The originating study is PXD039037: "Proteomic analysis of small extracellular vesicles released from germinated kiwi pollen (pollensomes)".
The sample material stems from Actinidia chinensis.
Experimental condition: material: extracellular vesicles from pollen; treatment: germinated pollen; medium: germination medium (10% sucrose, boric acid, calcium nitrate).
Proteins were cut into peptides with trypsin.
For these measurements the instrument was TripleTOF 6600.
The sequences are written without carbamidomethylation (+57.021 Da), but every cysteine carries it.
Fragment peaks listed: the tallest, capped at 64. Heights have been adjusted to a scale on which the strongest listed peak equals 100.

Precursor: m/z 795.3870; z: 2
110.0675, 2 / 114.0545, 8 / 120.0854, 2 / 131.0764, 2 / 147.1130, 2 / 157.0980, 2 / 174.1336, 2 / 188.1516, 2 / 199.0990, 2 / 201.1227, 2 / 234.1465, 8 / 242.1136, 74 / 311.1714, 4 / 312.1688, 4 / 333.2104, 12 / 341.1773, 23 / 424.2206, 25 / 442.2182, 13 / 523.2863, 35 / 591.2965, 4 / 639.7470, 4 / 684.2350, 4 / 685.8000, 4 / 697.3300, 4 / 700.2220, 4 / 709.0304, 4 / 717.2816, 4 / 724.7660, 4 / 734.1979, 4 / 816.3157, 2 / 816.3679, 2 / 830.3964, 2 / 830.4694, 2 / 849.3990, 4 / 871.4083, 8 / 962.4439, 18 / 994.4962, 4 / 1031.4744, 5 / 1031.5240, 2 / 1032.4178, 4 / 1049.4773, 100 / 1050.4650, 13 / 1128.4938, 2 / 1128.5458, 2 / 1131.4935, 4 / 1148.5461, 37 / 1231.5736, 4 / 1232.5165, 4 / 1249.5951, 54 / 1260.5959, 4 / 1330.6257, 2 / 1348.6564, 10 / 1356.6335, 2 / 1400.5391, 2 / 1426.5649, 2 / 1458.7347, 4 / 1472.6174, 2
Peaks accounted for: 1049.4773 is y9; 242.1136 is b2; 1249.5951 is y11; 1148.5461 is y10; 523.2863 is b5-H2O; 424.2206 is b4-H2O; 341.1773 is b3; 962.4439 is y8; 333.2104 is y3; 1348.6564 is y12; 114.0545 is b1; 234.1465 is y2; 871.4083 is b8; 1031.4744 is y9-H2O; 591.2965 is y5; 1231.5736 is y11-H2O; 1458.7347 is y13-H2O; 1330.6257 is y12-H2O; 830.3964 is y7-H2O; 147.1130 is y1; 201.1227 is int VT; 1356.6335 is b12
Top hit: [+42.0106]-AQVTVSNEQEEVSK, 99%
PTMs: acetylation on the N-terminus; Precursor error: +0.9 ppm; Intensity explained: 78%; Backbone bonds with an ion: 11 of 13; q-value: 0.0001; Protein match: Patellin-4 like (CEY00_Acc18832, A0A2R6QBP7); Organism: Actinidia chinensis; Precursor neutral mass: 1588.759 Da; Stretches of unproven order: N7-E8